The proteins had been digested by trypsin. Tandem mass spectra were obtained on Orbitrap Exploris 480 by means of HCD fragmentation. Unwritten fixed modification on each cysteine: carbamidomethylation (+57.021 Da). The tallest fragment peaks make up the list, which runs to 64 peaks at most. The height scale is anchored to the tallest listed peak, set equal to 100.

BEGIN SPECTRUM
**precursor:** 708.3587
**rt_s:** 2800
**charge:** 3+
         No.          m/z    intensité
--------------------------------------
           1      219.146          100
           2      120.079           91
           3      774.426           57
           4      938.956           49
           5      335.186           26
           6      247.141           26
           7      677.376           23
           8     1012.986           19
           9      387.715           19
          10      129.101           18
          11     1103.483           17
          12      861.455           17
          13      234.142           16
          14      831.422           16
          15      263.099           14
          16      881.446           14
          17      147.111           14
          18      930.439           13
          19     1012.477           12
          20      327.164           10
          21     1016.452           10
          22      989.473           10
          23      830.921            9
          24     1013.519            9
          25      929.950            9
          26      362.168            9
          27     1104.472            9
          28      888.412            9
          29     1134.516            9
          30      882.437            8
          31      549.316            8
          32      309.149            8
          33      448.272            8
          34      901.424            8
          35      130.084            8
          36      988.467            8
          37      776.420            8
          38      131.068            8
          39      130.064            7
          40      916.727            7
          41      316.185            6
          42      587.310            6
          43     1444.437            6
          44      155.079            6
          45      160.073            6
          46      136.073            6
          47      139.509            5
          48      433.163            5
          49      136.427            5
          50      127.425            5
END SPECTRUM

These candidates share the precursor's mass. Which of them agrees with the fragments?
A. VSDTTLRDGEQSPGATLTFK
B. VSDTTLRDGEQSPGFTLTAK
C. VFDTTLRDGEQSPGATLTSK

C = VFDTTLRDGEQSPGATLTSK. Matched b and y ions by option: 1 for A, 1 for B and 14 for C.

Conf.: 99%
What each peak is:
* 147.111 = y1
* 234.142 = y2
* 335.186 = y3
* 448.272 = y4
* 549.316 = y5
* 677.376 = y7
* 774.426 = y8
* 387.715 = y8(2+)
* 861.455 = y9
* 830.921 = y16(2+)
* 881.446 = y17(2+)
* 938.956 = y18(2+)
* 1012.477 = y19(2+)
* 247.141 = b2
* 362.168 = b3
* 1134.516 = b10
* 129.101 = y1-H2O
* 130.084 = y1-NH3
* 929.950 = y18-H2O(2+)
* 930.439 = y18-NH3(2+)
* 988.467 = b9-NH3
* 219.146 = a2
* 155.079 = int PG
* 263.099 = int FD
* 316.185 = int TTL
* 327.164 = int PGAT
* 120.079 = immonium F
* 831.422 = y16(2+) M+1
* 989.473 = b9-NH3 M+1
* 1012.986 = y19(2+) M+1